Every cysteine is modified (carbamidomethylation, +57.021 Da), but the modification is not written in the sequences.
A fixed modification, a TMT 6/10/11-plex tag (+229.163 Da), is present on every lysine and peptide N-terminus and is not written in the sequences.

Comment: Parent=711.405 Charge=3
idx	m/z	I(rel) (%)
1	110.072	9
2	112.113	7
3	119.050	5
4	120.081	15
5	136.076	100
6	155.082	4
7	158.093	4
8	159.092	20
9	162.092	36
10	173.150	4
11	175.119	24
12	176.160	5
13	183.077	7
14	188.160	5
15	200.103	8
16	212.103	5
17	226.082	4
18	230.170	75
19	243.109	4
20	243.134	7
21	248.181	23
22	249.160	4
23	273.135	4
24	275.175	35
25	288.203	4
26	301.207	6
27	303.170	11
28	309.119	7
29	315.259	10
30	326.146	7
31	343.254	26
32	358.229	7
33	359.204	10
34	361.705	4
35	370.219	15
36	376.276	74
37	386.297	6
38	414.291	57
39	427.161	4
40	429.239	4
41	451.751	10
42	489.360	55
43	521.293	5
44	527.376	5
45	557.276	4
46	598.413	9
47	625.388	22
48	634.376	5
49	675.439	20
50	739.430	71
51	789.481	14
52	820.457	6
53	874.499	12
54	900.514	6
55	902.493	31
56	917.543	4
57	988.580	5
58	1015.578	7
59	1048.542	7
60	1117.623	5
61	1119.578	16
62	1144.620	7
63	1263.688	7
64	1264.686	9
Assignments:
376.276	y1
489.360	y2
675.439	y3
789.481	y4
917.543	y5
988.580	y6
1117.623	y7
343.254	b1
414.291	b2
625.388	b4
739.430	b5
902.493	b6
1015.578	b7
1144.620	b8
900.514	y5-NH3
315.259	a1
386.297	a2
874.499	a6
200.103	internal AQ
212.103	internal PN
243.109	internal QN
243.134	internal IE
326.146	internal PNN
136.076	Imm-Y
159.092	Imm-W
230.170	cleaved tag
What it could be: {"LAPNNYIEAQNWLK": "secure"}
Molecular formula: C93[13C]8H156N22[15N]2O26; Calculated mass: 2131.1832 Da; Bonds covered: 12 of 13; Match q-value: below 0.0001; Protein match: Photosystem I assembly protein Ycf3 (ycf3, Q31KR8); Location: 149-162; Species: Synechococcus elongatus; Neutral mass: 2131.193 Da; Residues whose order the peaks leave open: P3-N4

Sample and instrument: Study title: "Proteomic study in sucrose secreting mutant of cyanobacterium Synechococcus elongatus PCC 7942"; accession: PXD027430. Taxon: Synechococcus elongatus PCC 7942 = FACHB-805. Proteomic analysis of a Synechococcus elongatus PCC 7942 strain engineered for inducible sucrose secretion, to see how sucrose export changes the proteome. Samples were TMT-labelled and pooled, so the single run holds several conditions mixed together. Conditions of this sample: strain: PCC 7942. For digestion, trypsin was used. Analysis was carried out on Q Exactive HF.